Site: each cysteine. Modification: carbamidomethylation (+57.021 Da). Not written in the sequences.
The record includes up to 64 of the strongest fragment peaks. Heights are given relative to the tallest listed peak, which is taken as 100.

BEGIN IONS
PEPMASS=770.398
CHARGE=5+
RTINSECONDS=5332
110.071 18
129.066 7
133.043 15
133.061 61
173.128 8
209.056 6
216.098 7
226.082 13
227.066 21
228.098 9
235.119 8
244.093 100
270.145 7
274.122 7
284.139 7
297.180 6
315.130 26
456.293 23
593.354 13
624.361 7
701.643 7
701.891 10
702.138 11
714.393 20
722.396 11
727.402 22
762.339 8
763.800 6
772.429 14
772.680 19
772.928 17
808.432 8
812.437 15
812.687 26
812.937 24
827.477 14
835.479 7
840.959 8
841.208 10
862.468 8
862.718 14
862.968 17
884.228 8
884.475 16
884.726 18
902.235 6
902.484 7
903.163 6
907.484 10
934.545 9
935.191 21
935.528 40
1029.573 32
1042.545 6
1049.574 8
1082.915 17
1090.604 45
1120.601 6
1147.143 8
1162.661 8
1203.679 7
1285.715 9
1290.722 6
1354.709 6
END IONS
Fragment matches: y4 at 456.293, y5 at 593.354, y5(2+) at 297.180, y6 at 722.396, y7 at 835.479, y8 at 934.545, y9 at 1049.574, y10 at 1162.661, y11 at 1290.722, y12(2+) at 714.393, y14(2+) at 827.477, y19(2+) at 1090.604, y19(3+) at 727.402, y20(2+) at 1147.143, y21(2+) at 1203.679, y24(3+) at 935.191, y26(3+) at 1029.573, y27(3+) at 1082.915, y28(3+) at 1120.601, b2 at 244.093, b3 at 315.130, b2-H2O at 226.082, b2-NH3 at 227.066, a2 at 216.098, internal PH at 235.119, internal LC at 274.122, internal PW at 284.139, Imm-H at 110.071, Imm-C(cam) at 133.043, y24(3+)+i at 935.528
Assignment: DQASSLCPWPHYLLPDTNVLLHQIDVLEHPAIR
Probability correct: 99%
Mods: only the fixed ones
Elemental formula: C174H267N47O50S
Calculated monoisotopic mass: 3846.9516 Da
Bonds covered: 19 of 32
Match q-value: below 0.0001
Source protein: Exosome complex exonuclease RRP44 (Dis3, Q9CSH3)
Residues: 54-86
Order not fixed by the main ion series: D1-Q2, P8-W9, P10-Y12, P15-V19, P30-R33

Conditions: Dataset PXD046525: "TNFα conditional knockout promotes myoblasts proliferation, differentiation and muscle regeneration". organism=Mus musculus. Conditions of this sample: material: primary myoblasts; genotype: floxed control (Tnf flox); time: 2 days differentiation; extract: nuclear protein fraction. Digestion enzyme: trypsin. Fragment spectra were generated by HCD and measured on Orbitrap Exploris 480.